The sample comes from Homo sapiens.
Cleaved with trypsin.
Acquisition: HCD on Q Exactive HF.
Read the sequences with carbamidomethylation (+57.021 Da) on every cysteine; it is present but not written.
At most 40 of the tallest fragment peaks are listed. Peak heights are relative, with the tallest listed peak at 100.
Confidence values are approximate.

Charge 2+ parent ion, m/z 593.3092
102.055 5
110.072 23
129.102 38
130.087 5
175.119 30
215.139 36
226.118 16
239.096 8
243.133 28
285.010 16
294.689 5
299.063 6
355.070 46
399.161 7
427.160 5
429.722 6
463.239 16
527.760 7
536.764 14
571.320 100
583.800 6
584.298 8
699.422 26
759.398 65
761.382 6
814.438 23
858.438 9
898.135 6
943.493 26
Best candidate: LEEDKPAVER 0.99
Mods: none
Monoisotopic mass: 1184.6037 Da
Precursor error: +0.1 ppm
Observed mass: 1184.604 Da
Annotation:
175.119: y(1)
571.320: y(5)
699.422: y(6)
814.438: y(7)
943.493: y(8)
536.764: y(9)^2
243.133: b(2)
463.239: y(8)-H2O^2
527.760: y(9)-H2O^2
215.139: a(2)
584.298: precursor-H2O^2
102.055: imm(E)